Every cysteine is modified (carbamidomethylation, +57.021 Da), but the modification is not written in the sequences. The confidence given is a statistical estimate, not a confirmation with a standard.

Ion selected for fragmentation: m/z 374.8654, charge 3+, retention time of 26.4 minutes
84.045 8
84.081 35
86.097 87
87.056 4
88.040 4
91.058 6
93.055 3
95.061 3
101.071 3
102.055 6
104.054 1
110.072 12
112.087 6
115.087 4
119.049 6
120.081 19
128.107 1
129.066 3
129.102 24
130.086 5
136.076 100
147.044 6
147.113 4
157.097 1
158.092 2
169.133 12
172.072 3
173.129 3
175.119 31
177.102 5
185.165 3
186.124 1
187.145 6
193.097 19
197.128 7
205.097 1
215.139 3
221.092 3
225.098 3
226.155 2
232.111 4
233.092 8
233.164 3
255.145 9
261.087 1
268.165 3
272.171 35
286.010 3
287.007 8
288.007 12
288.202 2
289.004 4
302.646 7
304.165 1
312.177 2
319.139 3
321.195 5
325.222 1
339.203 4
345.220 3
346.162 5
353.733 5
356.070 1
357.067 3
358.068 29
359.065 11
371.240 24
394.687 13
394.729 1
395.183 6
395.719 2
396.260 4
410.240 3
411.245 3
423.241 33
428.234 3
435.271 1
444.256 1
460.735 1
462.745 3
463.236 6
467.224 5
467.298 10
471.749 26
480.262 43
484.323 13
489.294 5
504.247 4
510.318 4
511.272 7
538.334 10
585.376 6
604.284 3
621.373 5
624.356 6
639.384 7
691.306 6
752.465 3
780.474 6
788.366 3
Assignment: YNGFNVRPR (99%)
Modifications: none
Formula: C50H75N17O13
Calculated mass: 1121.5730 Da
Bond coverage: 6 of 8
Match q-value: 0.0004
Residues whose order the peaks leave open: N5-R7
Ions assigned: imm. Y = 136.076; y8^2+ = 480.262; y2 = 272.171; y7^2+ = 423.241; y1 = 175.119; y8-NH3^2+ = 471.749; imm. F = 120.081; y2-NH3 = 255.145; imm. R-NH3 = 112.087; y5-NH3 = 624.356; y5^2+ = 321.195; imm. N = 87.056; y4-NH3 = 510.318; y3-NH3 = 411.245; internal-NGF = 319.139; y1-NH3 = 158.092; y6^2+ = 394.729; b2-NH3 = 261.087
Likely co-fragmented peptide: KPVAAATIVPR, charge 3, m/z 374.91; its peaks: b2 = 226.155; b3 = 325.222; y3 = 371.240; b4 = 396.260; b5 = 467.298; y4 = 484.323; b6 = 538.334; b7 = 639.384; b8 = 752.465

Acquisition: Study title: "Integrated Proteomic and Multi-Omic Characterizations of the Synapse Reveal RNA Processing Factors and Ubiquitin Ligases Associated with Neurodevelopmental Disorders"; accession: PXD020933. The study covers Homo sapiens and Mus musculus. Experimental condition: strain: hiPSC-derived induced neurons; material: induced neurons; time: 3 weeks; extract: postsynaptic density fraction. Proteolytic enzyme: trypsin. These are HCD spectra acquired on Q Exactive.